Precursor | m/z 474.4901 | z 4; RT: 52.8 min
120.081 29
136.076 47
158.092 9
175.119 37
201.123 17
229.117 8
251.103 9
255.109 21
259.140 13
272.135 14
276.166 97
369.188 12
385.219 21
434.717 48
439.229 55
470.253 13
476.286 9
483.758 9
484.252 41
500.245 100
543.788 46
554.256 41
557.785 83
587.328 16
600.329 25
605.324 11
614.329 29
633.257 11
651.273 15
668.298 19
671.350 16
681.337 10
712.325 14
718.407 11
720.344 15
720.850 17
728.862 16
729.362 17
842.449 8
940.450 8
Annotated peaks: imm(F) at 120.08, imm(Y) at 136.08, y1-17 at 158.09, y1 at 175.12, int(LD-28) at 201.12, int(LD) at 229.12, b2-17 at 255.11, y2-17 at 259.14, b2 at 272.14, y2 at 276.17, int(PDR) at 369.19, b3 at 385.22, b7(2+) at 434.72, y3 at 439.23, b8(2+) at 484.25, b4 at 500.25, y4 at 554.26, b9(2+) at 557.79, b10-18(2+) at 605.32, b10(2+) at 614.33, y5-17 at 651.27, y5 at 668.30, b11(2+) at 671.35, b6 at 712.33, b12-17(2+) at 720.34, b12-17(2+) iso1 at 720.85, b12(2+) at 728.86, b12(2+) iso1 at 729.36
First choice: DRLDPDRVFLNDYTR
Probability correct: 99%
Calculated mass: 1893.9333 Da
Precursor error: -1.1 ppm
Share of listed intensity explained: 83%
Protein match: L-gulono-1,4-lactone dehydrogenase (Rv1771, P9WIT3)
Position in protein: 409-423
Taxon: Mycobacterium tuberculosis
Order taken from the database: D1-R2, P5-D6

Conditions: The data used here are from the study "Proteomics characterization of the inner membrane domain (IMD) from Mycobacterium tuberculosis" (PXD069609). The sample under study is from Mycobacterium tuberculosis TBR27. Membrane domains of Mycobacterium tuberculosis were separated by sucrose density gradient into the inner membrane domain (IMD) and the conventional plasma membrane-cell wall fraction (PM-CW). Proteomes were compared in biological triplicates. A separate IP experiment used PyrD-HA to purify IMD vesicles, with wild-type as negative control. The sample: material: inner membrane domain fraction; medium: Middlebrook 7H9 with OADC. Protease used: trypsin. The spectra were recorded on Q Exactive.